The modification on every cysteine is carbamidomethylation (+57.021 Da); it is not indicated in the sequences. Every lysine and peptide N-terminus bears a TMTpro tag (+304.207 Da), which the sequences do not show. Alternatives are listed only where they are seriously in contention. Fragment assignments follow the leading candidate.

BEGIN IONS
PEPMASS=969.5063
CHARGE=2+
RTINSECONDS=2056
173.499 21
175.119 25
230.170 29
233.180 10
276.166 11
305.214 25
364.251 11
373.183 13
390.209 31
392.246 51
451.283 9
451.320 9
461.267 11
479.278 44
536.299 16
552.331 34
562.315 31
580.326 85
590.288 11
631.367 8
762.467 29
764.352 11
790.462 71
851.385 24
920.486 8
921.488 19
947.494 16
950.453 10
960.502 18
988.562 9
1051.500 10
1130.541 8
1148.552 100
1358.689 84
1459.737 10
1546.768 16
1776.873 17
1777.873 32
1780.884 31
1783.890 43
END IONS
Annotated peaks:
- y1, 175.119
- y2, 276.166
- y3, 390.209
- y5, 590.288
- y7, 764.352
- y8, 851.385
- y9, 950.453
- y10, 1051.500
- y11, 1148.552
- y13, 1358.689
- y14, 1459.737
- y15, 1546.768
- b1, 392.246
- b2, 479.278
- b3, 580.326
- b5, 790.462
- b7, 988.562
- y3-NH3, 373.183
- y11-H2O, 1130.541
- b2-H2O, 461.267
- b3-H2O, 562.315
- a1, 364.251
- a2, 451.283
- a3, 552.331
- a5, 762.467
- parent-H2O^2, 960.502
- intact tag, 305.214
Peptide call: SSTPLPTVSSSAENTR, confident
PTMs: only the fixed ones
Elemental formula: C74[13C]7H137N21[15N]2O31
Intensity explained: 75%
Measured neutral mass: 1936.998 Da

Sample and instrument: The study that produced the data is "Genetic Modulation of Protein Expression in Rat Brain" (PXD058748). Organism(s): Rattus norvegicus. Experimental condition: material: whole brain. The protease used was trypsin. Instrument used: Orbitrap Fusion. Fragmentation used: HCD.